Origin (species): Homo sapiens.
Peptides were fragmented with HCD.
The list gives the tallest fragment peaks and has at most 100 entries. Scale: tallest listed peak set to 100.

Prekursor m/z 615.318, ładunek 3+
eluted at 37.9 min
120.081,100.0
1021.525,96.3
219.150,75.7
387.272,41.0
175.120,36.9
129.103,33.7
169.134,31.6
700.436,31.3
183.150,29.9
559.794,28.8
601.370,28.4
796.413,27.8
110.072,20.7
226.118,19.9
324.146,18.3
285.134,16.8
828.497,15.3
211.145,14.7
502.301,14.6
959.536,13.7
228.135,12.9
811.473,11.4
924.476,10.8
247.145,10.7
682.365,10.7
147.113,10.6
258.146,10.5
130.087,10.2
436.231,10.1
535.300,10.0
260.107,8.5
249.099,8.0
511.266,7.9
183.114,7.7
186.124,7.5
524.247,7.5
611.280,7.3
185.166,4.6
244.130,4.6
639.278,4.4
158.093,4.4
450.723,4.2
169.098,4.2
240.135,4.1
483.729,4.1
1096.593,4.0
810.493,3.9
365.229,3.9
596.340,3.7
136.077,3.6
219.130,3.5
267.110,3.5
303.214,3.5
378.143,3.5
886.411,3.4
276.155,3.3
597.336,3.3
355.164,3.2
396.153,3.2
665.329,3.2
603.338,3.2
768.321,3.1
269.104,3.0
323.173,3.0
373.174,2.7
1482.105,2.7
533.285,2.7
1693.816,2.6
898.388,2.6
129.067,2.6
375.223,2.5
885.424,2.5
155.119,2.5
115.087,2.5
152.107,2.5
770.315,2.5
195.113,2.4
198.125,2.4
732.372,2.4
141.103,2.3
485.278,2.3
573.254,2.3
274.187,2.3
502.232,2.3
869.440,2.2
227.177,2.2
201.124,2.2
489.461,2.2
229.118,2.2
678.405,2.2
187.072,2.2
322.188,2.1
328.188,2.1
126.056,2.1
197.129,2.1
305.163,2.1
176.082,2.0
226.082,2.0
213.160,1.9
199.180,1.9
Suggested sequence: FVDKEEHMQVVDLVR, confident
Modified residues: none
Theoretical neutral mass: 1842.9298 Da
Source protein: Na(+)/H(+) exchange regulatory cofactor NHE-RF3 (PDZK1, Q5T2W1)
Residues: 62-76
Taxon: Homo sapiens
Interpreted peaks:
| m/z | ion |
|---|---|
| 175.120 | y1 +R |
| 274.187 | y2 +V |
| 387.272 | y3 +L |
| 502.301 | y4 +D |
| 601.370 | y5 +V |
| 700.436 | y6 +V |
| 828.497 | y7 +Q |
| 959.536 | y8 +M |
| 1096.593 | y9 +H |
| 247.145 | b2 +FV |
| 158.093 | y1-NH3 |
| 485.278 | y4-NH3 |
| 810.493 | y7-H2O |
| 811.473 | y7-NH3 |
| 219.150 | a2 |
| 185.166 | LV-CO internal |
| 201.124 | DL-CO internal |
| 213.160 | LV internal |
| 228.135 | QV internal |
| 229.118 | DL internal |
| 240.135 | KE-H2O internal |
| 244.130 | DK internal |
| 249.099 | EH-H2O internal |
| 258.146 | KE internal |
| 260.107 | MQ internal |
| 267.110 | EH internal |
| 328.188 | VDL internal |
| 355.164 | DKE-H2O internal |
| 373.174 | DKE internal |
| 378.143 | EEH-H2O internal |
| 396.153 | EEH internal |
| 524.247 | KEEH internal |
| 110.072 | imm H |
| 120.081 | imm F |